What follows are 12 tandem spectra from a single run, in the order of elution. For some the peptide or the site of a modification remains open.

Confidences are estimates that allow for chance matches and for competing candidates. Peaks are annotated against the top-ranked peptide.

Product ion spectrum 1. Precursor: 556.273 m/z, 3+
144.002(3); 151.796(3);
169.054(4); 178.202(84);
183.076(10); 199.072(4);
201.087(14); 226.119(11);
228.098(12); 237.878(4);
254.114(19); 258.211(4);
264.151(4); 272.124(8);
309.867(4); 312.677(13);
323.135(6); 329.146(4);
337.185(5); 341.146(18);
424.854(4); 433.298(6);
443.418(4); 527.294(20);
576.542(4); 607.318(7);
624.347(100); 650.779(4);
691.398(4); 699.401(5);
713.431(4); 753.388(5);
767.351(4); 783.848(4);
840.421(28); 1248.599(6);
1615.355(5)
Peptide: no peptide assigned

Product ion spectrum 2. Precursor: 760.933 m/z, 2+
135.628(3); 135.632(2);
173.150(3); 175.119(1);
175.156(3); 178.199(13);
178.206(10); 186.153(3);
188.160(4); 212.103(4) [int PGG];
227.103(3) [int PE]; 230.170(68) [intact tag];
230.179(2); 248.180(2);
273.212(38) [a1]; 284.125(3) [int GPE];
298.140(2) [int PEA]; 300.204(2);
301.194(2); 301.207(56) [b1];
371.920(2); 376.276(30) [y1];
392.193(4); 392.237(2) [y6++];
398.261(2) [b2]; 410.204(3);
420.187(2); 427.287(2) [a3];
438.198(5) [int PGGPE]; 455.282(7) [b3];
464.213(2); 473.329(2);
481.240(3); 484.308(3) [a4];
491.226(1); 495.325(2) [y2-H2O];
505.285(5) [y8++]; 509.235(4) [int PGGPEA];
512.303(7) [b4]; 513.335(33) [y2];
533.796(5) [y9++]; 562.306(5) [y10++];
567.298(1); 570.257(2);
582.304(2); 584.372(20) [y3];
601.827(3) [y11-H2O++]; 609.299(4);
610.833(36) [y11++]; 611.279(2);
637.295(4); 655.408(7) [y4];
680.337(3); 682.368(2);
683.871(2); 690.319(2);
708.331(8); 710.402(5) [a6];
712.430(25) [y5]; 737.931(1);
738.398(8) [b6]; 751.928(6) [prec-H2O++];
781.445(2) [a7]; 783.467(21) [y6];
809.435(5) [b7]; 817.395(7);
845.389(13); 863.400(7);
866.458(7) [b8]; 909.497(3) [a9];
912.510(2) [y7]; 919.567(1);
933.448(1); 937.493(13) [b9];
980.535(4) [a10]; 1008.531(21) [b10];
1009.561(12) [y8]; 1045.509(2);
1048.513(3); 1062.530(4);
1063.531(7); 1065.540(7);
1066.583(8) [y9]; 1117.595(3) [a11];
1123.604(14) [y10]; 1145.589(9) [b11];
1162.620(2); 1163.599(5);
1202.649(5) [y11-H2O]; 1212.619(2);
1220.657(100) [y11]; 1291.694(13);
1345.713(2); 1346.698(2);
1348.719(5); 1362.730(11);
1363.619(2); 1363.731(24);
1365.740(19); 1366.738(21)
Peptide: [TMT6plex]-APGGPEAGAAHK[TMT6plex] (prob. 99%)

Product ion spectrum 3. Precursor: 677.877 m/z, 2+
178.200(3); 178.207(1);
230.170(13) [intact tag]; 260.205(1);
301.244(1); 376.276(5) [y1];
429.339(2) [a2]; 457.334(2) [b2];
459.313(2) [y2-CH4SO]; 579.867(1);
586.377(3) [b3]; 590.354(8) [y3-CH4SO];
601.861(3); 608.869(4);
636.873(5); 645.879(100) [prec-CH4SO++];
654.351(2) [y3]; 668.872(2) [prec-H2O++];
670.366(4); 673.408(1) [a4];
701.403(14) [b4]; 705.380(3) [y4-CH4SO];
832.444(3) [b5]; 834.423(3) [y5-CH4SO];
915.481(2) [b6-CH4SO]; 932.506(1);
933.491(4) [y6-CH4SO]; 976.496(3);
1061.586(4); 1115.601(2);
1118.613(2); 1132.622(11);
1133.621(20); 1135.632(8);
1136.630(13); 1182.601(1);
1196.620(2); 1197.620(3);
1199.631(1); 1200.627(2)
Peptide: K[TMT6plex]VEDMM[Oxidation]K[TMT6plex] (prob. 55%); else [TMT6plex]-KVEDMM[Oxidation]K[TMT6plex] (prob. 5%); else K[TMT6plex]VEDM[Oxidation]MK[TMT6plex] (prob. 5%)
The peaks do not settle the modification site.

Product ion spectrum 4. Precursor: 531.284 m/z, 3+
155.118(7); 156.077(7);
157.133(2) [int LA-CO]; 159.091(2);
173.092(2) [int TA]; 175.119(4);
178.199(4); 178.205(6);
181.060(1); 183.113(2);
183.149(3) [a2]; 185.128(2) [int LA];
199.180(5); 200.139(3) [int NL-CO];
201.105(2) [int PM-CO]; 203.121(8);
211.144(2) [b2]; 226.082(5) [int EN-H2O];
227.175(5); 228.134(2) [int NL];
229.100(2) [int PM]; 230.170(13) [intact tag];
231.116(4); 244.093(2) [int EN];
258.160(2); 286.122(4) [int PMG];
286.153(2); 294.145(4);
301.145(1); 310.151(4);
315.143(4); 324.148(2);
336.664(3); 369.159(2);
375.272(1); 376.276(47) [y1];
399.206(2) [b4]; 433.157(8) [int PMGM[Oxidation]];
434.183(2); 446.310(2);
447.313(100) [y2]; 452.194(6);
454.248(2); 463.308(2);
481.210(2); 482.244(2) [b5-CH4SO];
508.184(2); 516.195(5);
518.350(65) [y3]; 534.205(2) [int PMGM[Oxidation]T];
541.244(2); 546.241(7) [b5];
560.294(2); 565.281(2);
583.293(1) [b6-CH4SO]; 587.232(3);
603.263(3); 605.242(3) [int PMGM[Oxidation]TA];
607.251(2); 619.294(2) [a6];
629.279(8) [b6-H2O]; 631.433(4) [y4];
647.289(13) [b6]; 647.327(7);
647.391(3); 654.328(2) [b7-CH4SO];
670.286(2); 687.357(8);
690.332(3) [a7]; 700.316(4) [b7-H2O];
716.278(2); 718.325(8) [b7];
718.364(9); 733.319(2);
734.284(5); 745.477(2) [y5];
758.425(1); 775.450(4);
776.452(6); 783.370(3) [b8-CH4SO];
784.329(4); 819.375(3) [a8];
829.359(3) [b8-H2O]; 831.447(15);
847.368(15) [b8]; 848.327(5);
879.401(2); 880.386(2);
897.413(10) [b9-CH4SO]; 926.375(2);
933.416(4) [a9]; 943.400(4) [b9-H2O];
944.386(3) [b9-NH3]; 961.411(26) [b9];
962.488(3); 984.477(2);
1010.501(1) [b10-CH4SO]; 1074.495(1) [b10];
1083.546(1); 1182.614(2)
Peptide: LPMGM[Oxidation]TAENLAAK[TMT6plex] (prob. 90%); else LPM[Oxidation]GMTAENLAAK[TMT6plex] (prob. 5%)
The peaks do not settle the modification site.

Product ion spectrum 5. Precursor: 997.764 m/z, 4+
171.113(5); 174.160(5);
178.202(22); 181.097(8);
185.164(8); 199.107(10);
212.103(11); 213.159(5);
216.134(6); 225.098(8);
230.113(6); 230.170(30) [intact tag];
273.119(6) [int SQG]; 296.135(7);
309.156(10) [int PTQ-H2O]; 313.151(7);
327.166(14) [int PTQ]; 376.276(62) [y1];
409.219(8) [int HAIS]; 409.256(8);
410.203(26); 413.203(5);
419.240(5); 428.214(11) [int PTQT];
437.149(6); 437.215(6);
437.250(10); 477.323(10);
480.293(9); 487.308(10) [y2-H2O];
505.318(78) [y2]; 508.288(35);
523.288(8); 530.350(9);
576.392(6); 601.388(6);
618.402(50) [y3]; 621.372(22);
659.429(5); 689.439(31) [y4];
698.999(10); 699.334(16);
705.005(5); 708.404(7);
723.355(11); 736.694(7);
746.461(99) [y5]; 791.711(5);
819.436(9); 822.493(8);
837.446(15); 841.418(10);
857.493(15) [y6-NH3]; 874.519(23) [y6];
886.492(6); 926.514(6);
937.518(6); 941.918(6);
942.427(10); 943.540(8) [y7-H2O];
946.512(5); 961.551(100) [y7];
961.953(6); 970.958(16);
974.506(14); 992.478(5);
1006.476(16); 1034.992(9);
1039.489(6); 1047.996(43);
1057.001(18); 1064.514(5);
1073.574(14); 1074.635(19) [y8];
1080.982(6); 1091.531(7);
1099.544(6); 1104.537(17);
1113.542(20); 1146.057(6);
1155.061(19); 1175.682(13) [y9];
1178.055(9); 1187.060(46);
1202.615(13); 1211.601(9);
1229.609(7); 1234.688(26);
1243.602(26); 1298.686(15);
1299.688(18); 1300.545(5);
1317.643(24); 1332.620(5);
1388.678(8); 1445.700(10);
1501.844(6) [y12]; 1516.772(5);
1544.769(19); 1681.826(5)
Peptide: [TMT6plex]-SHAISEHVEDAGVHSGDATLMLPTQTISQGAIEK[TMT6plex] (prob. 90%)

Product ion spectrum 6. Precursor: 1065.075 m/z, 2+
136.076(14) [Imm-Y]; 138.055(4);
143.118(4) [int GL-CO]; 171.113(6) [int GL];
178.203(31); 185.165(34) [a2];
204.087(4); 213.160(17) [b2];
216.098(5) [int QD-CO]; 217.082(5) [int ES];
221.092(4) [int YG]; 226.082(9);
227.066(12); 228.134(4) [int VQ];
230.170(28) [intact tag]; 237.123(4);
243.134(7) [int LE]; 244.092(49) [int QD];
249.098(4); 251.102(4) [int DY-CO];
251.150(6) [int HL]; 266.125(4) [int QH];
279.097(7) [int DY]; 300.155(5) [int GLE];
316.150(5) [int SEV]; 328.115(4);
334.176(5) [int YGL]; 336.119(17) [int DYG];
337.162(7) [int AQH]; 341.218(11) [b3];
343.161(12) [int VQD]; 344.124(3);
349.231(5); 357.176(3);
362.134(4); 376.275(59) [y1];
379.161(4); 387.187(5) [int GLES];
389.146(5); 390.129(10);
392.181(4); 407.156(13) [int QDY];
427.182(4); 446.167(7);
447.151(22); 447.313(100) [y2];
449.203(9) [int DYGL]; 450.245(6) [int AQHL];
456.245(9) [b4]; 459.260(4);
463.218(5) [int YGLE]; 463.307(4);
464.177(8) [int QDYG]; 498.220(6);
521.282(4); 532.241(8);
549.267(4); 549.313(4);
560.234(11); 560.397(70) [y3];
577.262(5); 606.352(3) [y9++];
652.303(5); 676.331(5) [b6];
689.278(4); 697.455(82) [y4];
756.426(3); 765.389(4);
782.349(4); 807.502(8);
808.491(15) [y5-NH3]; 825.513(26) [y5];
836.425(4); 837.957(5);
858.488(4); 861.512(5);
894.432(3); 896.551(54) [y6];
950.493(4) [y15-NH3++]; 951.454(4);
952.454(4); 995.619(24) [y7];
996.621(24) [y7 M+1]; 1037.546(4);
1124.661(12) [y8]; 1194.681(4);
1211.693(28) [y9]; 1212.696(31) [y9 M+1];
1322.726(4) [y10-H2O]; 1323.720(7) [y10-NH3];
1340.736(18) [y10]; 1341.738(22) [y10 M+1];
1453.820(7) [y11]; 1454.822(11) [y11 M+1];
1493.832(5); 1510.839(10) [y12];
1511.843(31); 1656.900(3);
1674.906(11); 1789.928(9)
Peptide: LVQDYGLESEVAQHLAK[TMT6plex] (prob. 99%)

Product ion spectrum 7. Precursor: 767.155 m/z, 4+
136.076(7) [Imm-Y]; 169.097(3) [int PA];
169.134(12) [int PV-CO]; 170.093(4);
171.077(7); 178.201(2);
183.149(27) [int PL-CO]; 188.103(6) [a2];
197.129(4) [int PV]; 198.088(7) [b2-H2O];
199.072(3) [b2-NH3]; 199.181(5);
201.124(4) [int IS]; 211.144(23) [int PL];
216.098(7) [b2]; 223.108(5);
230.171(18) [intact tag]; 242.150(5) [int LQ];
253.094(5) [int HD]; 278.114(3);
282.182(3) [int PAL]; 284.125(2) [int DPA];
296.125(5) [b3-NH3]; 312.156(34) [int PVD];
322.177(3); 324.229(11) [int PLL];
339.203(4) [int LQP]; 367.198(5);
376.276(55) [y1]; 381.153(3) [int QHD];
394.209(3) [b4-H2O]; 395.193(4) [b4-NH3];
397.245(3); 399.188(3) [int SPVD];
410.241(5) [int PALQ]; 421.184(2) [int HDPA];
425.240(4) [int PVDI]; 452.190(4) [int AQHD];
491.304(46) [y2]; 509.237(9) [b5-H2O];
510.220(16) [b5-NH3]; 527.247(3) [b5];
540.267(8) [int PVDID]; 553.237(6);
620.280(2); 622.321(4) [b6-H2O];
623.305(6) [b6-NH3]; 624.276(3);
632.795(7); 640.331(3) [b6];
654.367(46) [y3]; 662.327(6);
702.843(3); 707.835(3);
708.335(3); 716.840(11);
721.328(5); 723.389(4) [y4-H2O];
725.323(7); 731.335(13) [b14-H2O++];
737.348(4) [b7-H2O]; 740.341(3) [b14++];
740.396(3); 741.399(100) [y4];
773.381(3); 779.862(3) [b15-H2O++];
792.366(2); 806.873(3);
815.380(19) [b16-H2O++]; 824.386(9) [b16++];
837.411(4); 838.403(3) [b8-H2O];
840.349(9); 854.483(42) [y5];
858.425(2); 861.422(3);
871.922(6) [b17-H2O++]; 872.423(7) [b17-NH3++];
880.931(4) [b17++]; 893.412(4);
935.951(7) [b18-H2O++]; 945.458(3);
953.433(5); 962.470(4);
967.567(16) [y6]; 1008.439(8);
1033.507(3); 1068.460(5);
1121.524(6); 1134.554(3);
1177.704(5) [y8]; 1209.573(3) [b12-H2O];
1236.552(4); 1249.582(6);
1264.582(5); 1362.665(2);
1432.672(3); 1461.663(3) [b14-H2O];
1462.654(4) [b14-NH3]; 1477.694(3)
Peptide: QSPVDIDTATAQHDPALQPLLISYDK[TMT6plex] (prob. 99%)

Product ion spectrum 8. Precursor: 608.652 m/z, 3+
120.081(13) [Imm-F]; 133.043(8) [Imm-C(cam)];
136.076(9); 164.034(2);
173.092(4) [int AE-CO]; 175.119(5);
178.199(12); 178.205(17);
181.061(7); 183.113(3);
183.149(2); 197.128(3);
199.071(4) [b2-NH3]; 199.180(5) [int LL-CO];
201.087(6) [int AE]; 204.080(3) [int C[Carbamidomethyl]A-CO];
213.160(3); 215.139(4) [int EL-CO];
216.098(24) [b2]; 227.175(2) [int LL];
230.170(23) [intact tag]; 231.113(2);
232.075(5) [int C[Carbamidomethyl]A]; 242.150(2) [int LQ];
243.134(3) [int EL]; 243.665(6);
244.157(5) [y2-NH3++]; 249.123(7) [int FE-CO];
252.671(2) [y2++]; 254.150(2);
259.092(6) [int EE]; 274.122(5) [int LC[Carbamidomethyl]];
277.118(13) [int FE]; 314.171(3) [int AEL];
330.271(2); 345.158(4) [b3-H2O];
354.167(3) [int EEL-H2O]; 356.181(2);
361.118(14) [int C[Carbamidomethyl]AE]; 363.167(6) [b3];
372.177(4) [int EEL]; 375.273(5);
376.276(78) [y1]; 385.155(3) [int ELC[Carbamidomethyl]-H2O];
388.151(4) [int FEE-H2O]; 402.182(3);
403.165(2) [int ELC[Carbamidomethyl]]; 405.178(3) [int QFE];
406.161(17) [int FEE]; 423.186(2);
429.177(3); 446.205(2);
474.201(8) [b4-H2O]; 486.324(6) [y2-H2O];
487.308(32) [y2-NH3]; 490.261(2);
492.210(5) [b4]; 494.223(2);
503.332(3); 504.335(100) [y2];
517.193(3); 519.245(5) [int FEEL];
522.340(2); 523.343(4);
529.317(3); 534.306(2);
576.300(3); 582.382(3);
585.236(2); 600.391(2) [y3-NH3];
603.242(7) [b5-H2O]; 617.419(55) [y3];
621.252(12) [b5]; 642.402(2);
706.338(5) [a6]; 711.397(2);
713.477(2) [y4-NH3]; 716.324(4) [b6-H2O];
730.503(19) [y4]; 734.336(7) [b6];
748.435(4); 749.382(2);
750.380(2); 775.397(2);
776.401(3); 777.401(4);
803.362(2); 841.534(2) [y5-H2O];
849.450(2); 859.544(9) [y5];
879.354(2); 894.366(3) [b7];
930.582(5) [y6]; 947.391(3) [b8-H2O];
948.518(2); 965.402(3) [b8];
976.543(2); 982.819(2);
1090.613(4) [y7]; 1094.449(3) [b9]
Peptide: SQFEELC[Carbamidomethyl]AELLQK[TMT6plex] (prob. 99%)

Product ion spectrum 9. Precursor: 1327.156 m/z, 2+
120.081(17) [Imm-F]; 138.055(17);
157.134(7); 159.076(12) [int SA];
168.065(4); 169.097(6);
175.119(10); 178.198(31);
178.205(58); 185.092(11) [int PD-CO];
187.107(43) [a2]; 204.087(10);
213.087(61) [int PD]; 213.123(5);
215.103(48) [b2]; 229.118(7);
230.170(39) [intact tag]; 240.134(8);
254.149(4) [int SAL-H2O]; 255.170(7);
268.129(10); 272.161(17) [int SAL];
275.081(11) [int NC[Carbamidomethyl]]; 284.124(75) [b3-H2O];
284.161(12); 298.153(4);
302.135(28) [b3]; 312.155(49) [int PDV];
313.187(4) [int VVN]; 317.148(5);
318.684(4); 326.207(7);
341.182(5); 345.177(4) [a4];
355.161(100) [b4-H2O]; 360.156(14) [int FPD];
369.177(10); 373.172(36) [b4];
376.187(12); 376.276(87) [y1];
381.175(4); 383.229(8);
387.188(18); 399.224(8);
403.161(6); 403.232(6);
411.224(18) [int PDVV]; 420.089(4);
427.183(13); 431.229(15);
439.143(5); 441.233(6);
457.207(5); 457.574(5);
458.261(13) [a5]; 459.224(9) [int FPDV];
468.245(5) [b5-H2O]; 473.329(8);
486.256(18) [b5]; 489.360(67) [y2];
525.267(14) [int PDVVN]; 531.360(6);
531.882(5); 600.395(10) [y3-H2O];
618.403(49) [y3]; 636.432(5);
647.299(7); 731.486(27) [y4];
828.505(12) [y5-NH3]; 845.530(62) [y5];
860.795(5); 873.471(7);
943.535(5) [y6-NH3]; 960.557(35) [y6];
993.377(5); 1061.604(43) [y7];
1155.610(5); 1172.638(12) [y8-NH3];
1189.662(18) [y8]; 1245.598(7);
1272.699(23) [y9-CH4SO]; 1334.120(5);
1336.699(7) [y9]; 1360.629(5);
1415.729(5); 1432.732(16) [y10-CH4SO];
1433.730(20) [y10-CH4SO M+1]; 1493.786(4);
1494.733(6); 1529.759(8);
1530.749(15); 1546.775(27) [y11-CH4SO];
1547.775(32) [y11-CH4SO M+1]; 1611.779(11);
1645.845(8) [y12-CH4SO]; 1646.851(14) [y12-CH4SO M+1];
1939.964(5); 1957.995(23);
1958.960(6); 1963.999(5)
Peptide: DVSALFPDVVNC[Carbamidomethyl]M[Oxidation]QTDNLELK[TMT6plex] (prob. 99%)

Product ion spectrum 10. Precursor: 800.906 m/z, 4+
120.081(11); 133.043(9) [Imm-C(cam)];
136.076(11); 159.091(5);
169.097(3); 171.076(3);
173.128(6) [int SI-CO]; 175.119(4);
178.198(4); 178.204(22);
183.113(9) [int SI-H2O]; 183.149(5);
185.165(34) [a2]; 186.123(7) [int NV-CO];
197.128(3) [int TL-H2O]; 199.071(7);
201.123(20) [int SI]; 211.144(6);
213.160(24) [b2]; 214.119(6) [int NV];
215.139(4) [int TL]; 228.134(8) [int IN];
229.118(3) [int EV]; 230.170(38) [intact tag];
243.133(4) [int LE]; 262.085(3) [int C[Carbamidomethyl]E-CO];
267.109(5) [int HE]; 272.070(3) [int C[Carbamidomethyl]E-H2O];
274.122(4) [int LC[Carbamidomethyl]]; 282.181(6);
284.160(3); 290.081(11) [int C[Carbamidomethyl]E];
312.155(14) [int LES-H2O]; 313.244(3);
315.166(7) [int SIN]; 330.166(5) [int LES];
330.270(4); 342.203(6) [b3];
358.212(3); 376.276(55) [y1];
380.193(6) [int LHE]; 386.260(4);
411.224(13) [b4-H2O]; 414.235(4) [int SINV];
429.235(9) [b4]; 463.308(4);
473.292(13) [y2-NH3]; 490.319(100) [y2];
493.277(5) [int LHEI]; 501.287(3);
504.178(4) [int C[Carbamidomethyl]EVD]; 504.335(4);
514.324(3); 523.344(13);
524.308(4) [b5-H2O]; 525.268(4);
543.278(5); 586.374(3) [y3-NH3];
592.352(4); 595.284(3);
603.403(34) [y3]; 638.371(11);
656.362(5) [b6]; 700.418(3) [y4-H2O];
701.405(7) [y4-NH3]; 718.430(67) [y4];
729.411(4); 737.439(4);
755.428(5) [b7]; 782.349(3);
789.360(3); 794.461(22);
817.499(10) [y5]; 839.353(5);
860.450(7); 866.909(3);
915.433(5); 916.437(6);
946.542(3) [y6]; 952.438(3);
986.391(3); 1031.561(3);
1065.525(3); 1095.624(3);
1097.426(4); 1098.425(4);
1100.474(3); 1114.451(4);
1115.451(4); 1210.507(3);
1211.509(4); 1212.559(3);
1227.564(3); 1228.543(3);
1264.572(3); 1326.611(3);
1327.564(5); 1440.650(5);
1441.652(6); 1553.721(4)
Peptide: VLESINVQM[Oxidation]DENTLHEILC[Carbamidomethyl]EVDLNK[TMT6plex] (prob. 85%)

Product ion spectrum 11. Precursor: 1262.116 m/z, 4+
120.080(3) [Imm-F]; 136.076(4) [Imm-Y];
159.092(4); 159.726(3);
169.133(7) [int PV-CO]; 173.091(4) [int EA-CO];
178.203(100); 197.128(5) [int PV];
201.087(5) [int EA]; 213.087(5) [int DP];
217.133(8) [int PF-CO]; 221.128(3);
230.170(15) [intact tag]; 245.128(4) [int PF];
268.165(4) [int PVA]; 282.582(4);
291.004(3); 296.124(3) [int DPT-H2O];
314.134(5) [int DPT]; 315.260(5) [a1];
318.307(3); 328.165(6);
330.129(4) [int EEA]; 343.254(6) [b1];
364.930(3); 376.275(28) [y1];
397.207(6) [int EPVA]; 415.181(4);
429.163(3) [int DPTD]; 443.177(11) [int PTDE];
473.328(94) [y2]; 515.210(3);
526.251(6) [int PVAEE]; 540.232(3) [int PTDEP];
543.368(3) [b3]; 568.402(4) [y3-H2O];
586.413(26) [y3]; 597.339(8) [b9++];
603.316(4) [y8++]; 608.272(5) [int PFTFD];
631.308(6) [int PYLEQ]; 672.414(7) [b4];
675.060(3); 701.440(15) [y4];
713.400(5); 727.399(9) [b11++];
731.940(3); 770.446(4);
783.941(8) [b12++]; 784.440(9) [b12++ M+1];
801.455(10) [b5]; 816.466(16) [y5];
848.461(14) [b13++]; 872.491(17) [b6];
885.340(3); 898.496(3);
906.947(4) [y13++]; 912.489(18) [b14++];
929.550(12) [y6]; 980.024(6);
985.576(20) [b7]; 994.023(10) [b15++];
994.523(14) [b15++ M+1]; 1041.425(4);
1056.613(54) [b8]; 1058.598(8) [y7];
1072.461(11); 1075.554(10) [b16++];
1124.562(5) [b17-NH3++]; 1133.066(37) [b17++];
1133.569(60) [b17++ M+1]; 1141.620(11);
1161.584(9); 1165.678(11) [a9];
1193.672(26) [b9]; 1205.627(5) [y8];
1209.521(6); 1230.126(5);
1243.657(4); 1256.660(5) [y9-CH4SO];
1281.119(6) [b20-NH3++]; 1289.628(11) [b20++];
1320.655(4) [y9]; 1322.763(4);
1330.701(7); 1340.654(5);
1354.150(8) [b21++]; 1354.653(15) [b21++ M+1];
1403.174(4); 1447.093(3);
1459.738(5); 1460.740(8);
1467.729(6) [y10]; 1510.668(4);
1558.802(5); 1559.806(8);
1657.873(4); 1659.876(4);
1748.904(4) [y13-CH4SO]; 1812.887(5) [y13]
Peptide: [TMT6plex]-ITVEEALAHPYLEQYYDPTDEPVAEEPFTFDM[Oxidation]ELDDLPK[TMT6plex] selected as M+1 (prob. 99%)

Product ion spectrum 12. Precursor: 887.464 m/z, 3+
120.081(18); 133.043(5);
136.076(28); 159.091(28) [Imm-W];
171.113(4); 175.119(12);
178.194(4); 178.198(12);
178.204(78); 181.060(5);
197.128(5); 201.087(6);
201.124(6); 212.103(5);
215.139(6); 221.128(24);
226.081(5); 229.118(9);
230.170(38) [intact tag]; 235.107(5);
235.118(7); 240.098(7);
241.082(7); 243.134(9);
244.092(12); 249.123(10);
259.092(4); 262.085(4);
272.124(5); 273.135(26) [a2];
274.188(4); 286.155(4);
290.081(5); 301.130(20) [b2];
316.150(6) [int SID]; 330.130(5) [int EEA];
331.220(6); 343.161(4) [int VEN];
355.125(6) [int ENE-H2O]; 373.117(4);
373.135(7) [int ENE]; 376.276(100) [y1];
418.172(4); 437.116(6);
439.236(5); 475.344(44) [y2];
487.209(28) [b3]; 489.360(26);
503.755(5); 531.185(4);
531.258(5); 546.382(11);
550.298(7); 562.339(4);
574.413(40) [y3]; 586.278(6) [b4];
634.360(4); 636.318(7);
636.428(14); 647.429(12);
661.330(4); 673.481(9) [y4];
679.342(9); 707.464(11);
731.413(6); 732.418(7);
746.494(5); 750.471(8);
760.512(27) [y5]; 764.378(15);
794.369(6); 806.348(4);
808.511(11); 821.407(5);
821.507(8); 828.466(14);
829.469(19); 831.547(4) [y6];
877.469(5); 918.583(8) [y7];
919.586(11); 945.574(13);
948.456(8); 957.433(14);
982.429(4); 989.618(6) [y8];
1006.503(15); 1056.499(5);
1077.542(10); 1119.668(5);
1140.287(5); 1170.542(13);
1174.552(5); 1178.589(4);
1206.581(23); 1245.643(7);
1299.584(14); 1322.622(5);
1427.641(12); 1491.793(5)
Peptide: NWWVASIDVVENEEASASVVVK[TMT6plex] (prob. 99%)

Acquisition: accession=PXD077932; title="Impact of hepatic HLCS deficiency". Sample from Mus musculus. Conditions of this sample: run type: fraction series; material: liver; genotype: Hlcs floxed; time: 24 h fasted; tmt mix: eGFP-injected control and iCre-injected Hlcs liver knockout; fraction: 15. Enzymatic digestion was performed using trypsin. Measured on Orbitrap Fusion Lumos (HCD).